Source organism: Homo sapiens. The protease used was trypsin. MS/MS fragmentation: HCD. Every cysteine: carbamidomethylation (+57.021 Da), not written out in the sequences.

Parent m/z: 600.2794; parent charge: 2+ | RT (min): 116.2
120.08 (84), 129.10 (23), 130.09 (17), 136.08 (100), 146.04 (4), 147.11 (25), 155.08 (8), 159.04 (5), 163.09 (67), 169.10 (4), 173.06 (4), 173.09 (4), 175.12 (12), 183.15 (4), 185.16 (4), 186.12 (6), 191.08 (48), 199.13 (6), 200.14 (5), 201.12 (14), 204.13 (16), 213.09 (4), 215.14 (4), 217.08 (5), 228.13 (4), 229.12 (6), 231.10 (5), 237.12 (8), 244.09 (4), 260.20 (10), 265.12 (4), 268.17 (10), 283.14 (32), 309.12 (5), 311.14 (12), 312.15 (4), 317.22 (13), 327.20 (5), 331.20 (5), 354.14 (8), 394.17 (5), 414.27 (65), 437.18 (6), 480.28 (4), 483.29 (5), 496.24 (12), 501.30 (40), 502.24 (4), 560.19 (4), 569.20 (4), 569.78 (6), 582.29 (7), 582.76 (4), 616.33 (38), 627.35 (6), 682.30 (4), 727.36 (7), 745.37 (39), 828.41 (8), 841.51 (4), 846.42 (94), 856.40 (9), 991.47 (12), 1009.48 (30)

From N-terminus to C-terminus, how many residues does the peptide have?
10 residues in total.

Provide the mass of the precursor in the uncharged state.
It is 1198.544 Da, since (m/z − 1.00728) × 2 gives that value.

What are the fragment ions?
- 147.11: y1
- 260.20: y2
- 317.22: y3
- 414.27: y4
- 501.30: y5
- 616.33: y6
- 745.37: y7
- 846.42: y8
- 1009.48: y9
- 191.08: b1
- 354.14: b2
- 129.10: y1-H2O
- 130.09: y1-NH3
- 483.29: y5-H2O
- 727.36: y7-H2O
- 828.41: y8-H2O
- 991.47: y9-H2O
- 496.24: y9-H2O(2+)
- 437.18: b3-H2O
- 163.09: a1
- 155.08: int PG
- 213.09: int TE-H2O
- 231.10: int TE
- 237.12: int YT-CO
- 265.12: int YT
- 268.17: int PGL
- 120.08: imm F
- 136.08: imm Y

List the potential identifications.
[+43.0058]-FYTEDSPGLK
Confidence: high, 99%
Close rivals: nothing close

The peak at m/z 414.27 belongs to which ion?
The peak at m/z 414.27 comes from y4, that is, the last 4 residues (PGLK), charge 1+.

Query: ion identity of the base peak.
That's imm Y at m/z 136.08, in other words the immonium ion of tyrosine.